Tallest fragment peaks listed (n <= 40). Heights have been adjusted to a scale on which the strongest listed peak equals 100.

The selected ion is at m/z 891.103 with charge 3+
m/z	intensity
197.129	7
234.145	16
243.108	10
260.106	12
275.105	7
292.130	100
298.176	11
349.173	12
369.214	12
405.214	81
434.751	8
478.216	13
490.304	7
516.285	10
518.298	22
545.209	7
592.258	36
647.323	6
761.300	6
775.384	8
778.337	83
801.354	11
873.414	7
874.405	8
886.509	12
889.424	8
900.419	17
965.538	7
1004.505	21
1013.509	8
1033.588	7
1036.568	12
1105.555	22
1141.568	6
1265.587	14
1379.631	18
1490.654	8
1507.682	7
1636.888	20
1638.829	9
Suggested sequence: YQIIPVTAFMQNC[Carbamidomethyl]TLIWNEDSK
Conf.: 0.99
Modified residues: carbamidomethylation on C13
Elemental formula: C120H183N29O36S2
Bonds covered: 14 of 21
Protein match: MBL fold metallo-hydrolase (GPY51_00355, A0A6L9JKT5)
Measured neutral mass: 2670.287 Da
Order not shown by the fragments: Y1-Q2, P5-A8, F9-M10, S21-K22
Peaks accounted for:
197.129	7	int. PV
234.145	16	y2
243.108	10	int. QN
260.106	12	int. MQ
275.105	7	b2-17
292.130	100	b2
298.176	11	int. PVT
349.173	12	y3
369.214	12	int. PVTA
405.214	81	b3
434.751	8	?
478.216	13	y4
490.304	7	a4
516.285	10	int. PVTAF
518.298	22	b4
545.209	7	int. WNED
592.258	36	y5
647.323	6	int. PVTAFM
761.300	6	?
775.384	8	?
778.337	83	y6
801.354	11	?
873.414	7	y7-18
874.405	8	?
886.509	12	b8
889.424	8	?
900.419	17	?
965.538	7	?
1004.505	21	y8
1013.509	8	?
1033.588	7	?
1036.568	12	?
1105.555	22	y9
1141.568	6	?
1265.587	14	y10
1379.631	18	y11
1490.654	8	y12-17
1507.682	7	y12
1636.888	20	?
1638.829	9	?

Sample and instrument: The biological material was derived from Photorhabdus laumondii. Cleaved with trypsin. Spectra were acquired on Q Exactive.